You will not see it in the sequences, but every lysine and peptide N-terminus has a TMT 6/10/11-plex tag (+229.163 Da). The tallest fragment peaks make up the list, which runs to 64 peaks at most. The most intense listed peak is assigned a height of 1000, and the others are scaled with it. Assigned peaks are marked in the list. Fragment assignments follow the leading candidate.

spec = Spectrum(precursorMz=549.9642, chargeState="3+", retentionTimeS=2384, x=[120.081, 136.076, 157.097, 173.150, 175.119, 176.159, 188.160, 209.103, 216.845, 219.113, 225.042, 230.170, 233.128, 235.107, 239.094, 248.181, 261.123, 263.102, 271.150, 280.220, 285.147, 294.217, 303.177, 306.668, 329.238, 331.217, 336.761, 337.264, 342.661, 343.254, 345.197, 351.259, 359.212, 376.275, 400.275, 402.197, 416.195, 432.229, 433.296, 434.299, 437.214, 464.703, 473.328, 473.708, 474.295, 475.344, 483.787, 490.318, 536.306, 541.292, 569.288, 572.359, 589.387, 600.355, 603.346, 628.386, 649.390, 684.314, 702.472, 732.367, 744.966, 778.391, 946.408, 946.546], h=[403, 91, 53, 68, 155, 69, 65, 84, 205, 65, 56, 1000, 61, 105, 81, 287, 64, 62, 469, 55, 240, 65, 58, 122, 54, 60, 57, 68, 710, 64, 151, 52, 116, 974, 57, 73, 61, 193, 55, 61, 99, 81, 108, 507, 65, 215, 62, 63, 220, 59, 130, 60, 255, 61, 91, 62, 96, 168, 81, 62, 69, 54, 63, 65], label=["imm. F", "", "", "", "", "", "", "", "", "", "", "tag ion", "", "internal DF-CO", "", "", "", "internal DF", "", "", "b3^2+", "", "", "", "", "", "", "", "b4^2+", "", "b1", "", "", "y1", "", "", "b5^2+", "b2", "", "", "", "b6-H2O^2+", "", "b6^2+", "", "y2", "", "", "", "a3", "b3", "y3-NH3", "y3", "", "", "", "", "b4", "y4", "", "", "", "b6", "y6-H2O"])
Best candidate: DSHDFDLNVK
Confidence: 99%
Mods: only the fixed ones
Molecular formula: C67[13C]8H116N16[15N]2O23
Calculated mass: 1646.8670 Da
Share of listed intensity explained: 58%
Bonds covered: 9 of 9
Protein: Hemocyanin type 2 (A0A7R6MNQ8)
Location: 1598-1607
Specificity: one end was not made by the enzyme

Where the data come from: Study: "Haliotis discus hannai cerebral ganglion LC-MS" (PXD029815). Organism: Haliotis discus hannai. Conditions of this sample: run type: fraction series; material: cerebral ganglion; time of day: 00:00 (group D) and 12:00 (group L) mixed in TMT set. The proteins had been digested by trypsin. The measurements used LTQ FT as the mass spectrometer and HCD for fragmentation.